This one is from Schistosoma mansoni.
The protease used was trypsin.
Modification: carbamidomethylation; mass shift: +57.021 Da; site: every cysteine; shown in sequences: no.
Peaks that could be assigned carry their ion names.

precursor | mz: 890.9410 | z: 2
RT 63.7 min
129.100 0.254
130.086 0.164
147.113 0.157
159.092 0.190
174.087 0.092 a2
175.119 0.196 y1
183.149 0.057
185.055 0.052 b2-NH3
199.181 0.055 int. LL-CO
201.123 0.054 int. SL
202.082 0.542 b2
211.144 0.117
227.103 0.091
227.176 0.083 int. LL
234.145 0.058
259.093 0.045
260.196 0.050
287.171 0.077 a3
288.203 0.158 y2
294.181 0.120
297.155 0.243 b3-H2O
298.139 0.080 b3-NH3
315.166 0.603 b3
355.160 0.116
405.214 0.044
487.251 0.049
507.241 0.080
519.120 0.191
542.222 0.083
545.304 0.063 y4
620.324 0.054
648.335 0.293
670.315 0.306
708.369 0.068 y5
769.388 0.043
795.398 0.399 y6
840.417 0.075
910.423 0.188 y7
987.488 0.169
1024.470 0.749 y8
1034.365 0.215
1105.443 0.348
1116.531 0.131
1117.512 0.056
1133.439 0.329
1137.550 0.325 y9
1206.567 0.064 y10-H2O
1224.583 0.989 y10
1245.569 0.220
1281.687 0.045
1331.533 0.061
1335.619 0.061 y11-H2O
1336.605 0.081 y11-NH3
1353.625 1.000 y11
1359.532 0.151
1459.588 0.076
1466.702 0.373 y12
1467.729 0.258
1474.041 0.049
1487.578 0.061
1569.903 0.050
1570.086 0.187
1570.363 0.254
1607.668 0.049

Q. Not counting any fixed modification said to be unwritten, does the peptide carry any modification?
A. None.

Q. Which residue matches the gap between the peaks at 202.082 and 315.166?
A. Here the gap is 113.084, a match for leucine or isoleucine (L/I) with its residue mass of 113.084.

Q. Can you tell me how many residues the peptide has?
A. Its length is 15 residues.

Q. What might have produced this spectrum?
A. NSLLESLNDSYQEIR [99%]